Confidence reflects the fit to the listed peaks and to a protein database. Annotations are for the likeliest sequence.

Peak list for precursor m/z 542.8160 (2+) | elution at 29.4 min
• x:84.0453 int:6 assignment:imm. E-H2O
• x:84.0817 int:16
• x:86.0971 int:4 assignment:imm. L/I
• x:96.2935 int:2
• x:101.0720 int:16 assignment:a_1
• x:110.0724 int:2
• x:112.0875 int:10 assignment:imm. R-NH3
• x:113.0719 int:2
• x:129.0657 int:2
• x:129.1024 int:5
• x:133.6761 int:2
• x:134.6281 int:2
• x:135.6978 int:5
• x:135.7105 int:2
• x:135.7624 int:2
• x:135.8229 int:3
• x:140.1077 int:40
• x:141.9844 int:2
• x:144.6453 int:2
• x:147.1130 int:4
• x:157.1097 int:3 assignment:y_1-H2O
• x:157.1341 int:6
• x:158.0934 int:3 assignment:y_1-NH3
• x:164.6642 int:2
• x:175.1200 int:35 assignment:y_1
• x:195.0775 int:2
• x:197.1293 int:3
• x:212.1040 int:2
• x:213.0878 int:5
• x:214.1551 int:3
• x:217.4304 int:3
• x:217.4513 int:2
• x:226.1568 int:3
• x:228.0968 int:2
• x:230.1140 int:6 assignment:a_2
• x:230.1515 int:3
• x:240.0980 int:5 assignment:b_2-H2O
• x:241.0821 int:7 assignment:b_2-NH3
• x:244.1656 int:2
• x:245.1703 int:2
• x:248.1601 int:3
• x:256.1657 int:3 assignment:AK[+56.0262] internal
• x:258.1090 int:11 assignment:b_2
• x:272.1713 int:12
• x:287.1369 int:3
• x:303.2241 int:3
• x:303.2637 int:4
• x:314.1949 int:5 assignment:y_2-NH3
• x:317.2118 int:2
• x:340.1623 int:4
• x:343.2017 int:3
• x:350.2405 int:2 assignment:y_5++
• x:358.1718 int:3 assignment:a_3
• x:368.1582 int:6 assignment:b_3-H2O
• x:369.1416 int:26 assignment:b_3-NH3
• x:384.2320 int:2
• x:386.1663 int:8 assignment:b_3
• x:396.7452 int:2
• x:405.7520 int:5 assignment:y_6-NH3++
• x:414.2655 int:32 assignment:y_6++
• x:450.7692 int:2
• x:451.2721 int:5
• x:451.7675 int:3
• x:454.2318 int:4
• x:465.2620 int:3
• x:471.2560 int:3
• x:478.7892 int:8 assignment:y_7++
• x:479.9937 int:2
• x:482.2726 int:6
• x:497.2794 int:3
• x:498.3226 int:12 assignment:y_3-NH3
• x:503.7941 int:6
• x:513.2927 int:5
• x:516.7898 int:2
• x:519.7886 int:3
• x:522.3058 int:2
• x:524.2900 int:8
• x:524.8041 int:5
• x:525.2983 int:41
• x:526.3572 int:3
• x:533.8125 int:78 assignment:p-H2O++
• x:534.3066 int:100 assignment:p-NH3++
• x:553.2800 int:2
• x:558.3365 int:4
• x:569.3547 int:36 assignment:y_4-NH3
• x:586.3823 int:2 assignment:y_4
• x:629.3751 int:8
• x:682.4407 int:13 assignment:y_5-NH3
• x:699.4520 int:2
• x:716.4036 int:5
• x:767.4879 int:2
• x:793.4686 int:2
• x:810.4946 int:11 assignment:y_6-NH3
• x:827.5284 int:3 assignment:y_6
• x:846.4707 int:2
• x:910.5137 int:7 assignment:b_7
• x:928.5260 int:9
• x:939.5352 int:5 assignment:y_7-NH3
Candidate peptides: {"QEQIAK[+56.0262]RR": "90%"}
Modified residues: propionylation on K6
Chemical formula: C45H81N17O14
Mass error: +2.4 ppm
Backbone bonds with an ion: 5 of 7
Protein: Small ribosomal subunit protein eS6 (RPS6, P62753)
Protein's organism: Homo sapiens
Observed mass: 1083.617 Da
Stretches of unproven order: A5-R7

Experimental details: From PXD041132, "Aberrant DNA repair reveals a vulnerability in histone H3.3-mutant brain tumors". Organism: Homo sapiens. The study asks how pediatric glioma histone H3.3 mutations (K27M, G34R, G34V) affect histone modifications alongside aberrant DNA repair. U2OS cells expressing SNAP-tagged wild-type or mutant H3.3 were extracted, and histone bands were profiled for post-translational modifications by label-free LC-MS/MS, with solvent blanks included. Sample conditions: strain: U2OS; material: cells (histone gel bands from total extract). Digestion enzyme: trypsin. The instrument in this experiment was Q Exactive HF; ions were fragmented by HCD.